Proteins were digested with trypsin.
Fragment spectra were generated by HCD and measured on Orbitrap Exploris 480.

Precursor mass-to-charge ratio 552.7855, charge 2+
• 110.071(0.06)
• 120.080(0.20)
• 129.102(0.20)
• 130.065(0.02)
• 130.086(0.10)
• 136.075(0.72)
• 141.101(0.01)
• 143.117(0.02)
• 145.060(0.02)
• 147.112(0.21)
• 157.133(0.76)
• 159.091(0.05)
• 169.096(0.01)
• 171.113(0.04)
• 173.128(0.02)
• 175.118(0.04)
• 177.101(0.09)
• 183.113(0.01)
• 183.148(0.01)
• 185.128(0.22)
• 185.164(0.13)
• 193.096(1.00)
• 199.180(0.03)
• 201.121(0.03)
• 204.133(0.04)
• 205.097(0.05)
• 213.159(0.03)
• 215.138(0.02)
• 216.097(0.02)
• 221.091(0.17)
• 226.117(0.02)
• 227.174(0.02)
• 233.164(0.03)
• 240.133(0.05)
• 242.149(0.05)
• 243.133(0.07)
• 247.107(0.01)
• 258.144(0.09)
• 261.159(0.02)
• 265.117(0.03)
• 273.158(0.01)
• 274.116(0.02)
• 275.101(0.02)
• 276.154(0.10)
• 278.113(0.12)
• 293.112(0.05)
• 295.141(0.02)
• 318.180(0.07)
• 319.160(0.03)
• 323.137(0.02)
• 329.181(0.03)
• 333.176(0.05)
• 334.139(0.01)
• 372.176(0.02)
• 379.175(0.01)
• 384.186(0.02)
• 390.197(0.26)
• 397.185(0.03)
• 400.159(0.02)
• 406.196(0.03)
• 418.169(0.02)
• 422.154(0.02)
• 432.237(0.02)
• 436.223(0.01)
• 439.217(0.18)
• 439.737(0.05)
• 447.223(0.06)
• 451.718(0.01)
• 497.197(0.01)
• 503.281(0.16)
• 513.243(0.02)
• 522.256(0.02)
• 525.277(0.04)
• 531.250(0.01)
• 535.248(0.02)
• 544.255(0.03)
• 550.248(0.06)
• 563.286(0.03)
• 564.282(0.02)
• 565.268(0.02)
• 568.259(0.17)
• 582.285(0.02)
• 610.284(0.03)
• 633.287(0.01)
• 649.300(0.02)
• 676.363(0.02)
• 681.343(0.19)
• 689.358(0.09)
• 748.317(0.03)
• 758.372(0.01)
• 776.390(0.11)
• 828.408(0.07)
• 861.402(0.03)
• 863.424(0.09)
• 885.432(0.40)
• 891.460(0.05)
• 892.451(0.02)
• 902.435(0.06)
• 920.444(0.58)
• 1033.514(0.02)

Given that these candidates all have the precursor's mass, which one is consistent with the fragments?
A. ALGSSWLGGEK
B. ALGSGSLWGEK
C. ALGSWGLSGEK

A.

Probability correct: 99%
Peaks accounted for:
y1-H2O 129.102
y1-NH3 130.086
y1 147.112
a2 157.133
imm(W) 159.091
b2 185.128
b3 242.149
y2-H2O 258.144
y2 276.154
b4 329.181
y3 333.176
y4 390.197
GSSW internal 418.169
y9-H2O++ 451.718
y5 503.281
y6 689.358
y7 776.390
y8 863.424
y9-H2O 902.435
y9 920.444
Probable co-eluting peptide: GYGFIEYEK (2+, m/z 553.26): b2 221.091, b3 278.113, y3 439.217, y4 568.259, y5 681.343, y6 828.408, y7 885.432